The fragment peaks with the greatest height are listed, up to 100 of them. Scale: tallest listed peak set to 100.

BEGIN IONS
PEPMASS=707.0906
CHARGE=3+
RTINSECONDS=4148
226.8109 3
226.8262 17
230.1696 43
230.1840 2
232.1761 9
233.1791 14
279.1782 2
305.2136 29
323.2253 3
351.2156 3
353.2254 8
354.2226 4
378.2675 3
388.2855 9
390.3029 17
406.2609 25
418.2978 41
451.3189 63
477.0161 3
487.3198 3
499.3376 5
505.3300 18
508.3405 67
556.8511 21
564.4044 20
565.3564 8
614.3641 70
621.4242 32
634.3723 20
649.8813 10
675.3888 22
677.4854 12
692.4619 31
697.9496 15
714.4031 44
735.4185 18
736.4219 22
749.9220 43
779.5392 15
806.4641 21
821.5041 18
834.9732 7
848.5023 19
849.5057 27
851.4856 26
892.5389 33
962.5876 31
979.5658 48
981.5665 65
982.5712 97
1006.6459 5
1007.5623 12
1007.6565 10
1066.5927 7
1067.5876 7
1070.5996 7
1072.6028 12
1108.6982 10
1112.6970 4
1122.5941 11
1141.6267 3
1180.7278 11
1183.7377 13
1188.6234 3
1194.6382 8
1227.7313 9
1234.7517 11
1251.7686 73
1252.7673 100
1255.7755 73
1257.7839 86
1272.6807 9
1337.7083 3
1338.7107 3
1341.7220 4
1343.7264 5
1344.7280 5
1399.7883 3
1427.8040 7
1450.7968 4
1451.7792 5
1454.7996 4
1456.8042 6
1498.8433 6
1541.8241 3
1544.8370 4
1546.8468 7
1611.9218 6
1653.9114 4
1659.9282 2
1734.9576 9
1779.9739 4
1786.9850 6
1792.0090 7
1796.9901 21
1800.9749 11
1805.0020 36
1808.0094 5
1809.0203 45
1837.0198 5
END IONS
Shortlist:
* [TMTpro]-IFK[TMTpro]DDAEALGK[TMTpro]: confident, 99%
Mods: a TMTpro tag on the N-terminus, a TMTpro tag on K3 and a TMTpro tag on K11 | Monoisotopic mass: 2118.2506 Da | Error: -0.3 ppm | Matched intensity: 33% | Backbone bonds with an ion: 9 of 10 | Measured neutral mass: 2118.250 Da | Order not shown by the fragments: F2-K3
Peak annotations: 614.3641 (b5^2), 508.3405 (y2), 451.3189 (y1), 714.4031 (b7^2), 749.9220 (b8^2), 418.2978 (b1), 892.5389 (y6), 621.4242 (y3), 692.4619 (y4), 305.2136 (whole tag), 851.4856 (y10^2), 556.8511 (b4^2), 806.4641 (b9^2), 821.5041 (y5), 390.3029 (a1), 1007.5623 (y7), 1122.5941 (y8), 649.8813 (b6^2), 1227.7313 (b5), 1427.8040 (b7), 834.9732 (b10^2), 1498.8433 (b8), 1611.9218 (b9), 499.3376 (b3^2), 1112.6970 (b4)

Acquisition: Protein digestion was performed with trypsin. Run on Orbitrap Fusion Lumos.